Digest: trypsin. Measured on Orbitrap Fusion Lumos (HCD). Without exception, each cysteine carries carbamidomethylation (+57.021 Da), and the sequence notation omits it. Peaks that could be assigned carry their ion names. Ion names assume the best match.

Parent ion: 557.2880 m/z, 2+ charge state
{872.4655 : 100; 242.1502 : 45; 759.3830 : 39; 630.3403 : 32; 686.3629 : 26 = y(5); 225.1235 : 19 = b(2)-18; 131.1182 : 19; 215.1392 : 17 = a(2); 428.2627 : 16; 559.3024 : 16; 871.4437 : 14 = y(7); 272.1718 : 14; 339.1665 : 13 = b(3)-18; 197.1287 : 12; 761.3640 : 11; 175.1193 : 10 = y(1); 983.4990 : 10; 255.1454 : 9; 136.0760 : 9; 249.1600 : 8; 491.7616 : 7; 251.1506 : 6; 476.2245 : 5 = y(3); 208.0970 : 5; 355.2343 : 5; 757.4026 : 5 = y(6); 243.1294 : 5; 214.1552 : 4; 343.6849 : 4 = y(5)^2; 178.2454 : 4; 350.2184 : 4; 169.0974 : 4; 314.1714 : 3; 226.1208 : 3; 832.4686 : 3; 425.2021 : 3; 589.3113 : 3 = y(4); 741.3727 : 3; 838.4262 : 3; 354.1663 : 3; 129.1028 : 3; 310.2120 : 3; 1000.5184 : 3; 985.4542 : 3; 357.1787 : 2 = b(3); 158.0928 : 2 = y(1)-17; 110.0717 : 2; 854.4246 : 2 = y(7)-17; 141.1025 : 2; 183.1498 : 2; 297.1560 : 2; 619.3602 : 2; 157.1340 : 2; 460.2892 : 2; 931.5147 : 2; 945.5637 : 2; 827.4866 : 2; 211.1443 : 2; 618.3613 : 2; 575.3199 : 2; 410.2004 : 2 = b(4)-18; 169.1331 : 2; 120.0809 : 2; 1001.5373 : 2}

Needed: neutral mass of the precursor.
Taking the proton mass 1.00728 off the m/z and then multiplying by 2 gives 1112.561 Da.

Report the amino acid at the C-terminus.
Arginine, written R.

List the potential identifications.
EINAPIWDR (prob. 99%)

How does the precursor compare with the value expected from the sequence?
Calculated m/z: 557.2880; error: 0.0 ppm.

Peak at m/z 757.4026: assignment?
What appears at m/z 757.4026 is y(6), namely the last 6 residues (APIWDR), charge 1+.